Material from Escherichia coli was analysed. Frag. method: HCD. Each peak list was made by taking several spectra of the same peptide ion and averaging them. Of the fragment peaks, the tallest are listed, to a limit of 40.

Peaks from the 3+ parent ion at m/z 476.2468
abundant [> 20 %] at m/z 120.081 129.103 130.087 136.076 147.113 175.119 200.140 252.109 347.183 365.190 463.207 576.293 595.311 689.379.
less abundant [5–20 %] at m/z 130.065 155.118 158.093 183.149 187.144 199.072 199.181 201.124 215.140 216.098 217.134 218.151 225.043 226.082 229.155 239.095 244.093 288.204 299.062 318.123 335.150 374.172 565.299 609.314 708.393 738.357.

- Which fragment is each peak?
  175.12 [y1+ +R]; 335.15 [y2+ +C[Carbamidomethyl]]; 463.21 [y3+ +Q]; 576.29 [y4+ +I]; 689.38 [y5+ +L]; 252.11 [b2+ +HN]; 365.19 [b3+ +I]; 609.31 [b5+ +PF]; 738.36 [b6+ +E]; 158.09 [y1-NH3+]; 318.12 [y2-NH3+]; 347.18 [b3-H2O+]; 374.17 [int(PFE)]; 120.08 [immonium F]

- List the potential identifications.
  HNIPFELIQC[Carbamidomethyl]R (confidence 0.99)

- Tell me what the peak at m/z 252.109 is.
  m/z 252.109 = b2+; the first 2 residues (HN), charge 1+.

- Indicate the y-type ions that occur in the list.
  y1, y2, y3, y4 and y5.